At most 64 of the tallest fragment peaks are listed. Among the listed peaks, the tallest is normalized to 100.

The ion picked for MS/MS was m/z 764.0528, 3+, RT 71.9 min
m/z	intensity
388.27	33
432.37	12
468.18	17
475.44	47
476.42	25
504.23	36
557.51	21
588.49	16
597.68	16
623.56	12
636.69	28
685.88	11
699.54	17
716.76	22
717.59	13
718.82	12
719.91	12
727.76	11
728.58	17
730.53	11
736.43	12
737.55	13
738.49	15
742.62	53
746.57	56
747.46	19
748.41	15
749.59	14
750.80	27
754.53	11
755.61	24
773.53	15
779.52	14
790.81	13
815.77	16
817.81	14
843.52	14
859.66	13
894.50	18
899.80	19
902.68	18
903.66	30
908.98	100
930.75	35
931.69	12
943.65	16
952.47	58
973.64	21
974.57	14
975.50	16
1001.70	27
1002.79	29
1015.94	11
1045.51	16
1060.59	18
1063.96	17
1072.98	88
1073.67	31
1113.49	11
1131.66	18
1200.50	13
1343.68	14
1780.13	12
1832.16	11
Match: ENELSSLEASASAADVQISQIK - 99%
Modified residues: none; Formula: C95H160N26O39; Mass error: +1.3 ppm; Matched intensity: 39%; Protein match: Nesprin-1 (Syne1, Q6ZWR6); Position in protein: 1464-1485; Species: Mus musculus; Precursor neutral mass: 2289.137 Da; Stretches of unproven order: E1-S5, S6-L7, S12-A13, Q20-K22
Matched peaks:
1072.98,b21^2+ or y10
475.44,y4
930.75,y8
388.27,y3
636.69,b13-H2O^2+
1001.70,y9
755.61,b7-H2O
716.76,y6
557.51,b11-H2O^2+
973.64,b9
899.80,b18-H2O^2+
1131.66,b11
1060.59,b10
902.68,b8
699.54,y6-NH3
588.49,y5
815.77,y7
738.49,b15^2+
773.53,b7
974.57,b9 isotope
717.59,y6 isotope
859.66,y17^2+
931.69,y8 isotope

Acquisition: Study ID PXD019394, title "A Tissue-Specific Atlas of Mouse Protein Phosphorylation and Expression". The sample analysed here came from Mus musculus. Experimental condition: run type: fraction series; material: brain; extract: whole proteome, in-gel tryptic digest; fraction: 1. The peptides result from digestion with trypsin. Instrument: LTQ Orbitrap, CID. Fragments were measured at unit resolution, so match them within 0.5 m/z.